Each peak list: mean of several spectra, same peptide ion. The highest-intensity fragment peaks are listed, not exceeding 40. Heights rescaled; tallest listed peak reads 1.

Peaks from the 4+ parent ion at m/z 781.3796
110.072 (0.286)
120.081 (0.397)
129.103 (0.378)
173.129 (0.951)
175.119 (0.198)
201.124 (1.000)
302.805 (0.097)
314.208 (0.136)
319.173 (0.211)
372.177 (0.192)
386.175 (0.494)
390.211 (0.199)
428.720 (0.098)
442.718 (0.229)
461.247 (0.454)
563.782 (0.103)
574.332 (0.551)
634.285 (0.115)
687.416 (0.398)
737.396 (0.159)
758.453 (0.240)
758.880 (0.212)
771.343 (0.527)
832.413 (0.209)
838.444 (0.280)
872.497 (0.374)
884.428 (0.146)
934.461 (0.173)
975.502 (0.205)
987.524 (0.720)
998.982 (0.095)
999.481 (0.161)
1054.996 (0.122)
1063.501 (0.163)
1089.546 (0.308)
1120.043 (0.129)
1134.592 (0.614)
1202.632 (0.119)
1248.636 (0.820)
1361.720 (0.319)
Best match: KQFDDHIIEEGFFGQEINHTTYNLAR
Match confidence: 0.98
PTMs: none
Formula: C140H204N38O44
Assignments: 110.072 is immonium H; 120.081 is b2-H2O^2+; 175.119 is y1; 372.177 is int IEE; 386.175 is b6^2+; 442.718 is b7^2+; 563.782 is b9^2+; 634.285 is b5; 737.396 is y6; 758.880 is y13^2+; 771.343 is b6; 838.444 is y7; 884.428 is b7; 934.461 is y16^2+; 975.502 is y8; 998.982 is y17^2+; 999.481 is y17^2+ M+1; 1054.996 is y18-NH3^2+; 1063.501 is y18^2+; 1089.546 is y9; 1120.043 is y19^2+; 1202.632 is y10

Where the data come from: The material is from Escherichia coli. The fragmentation method was HCD.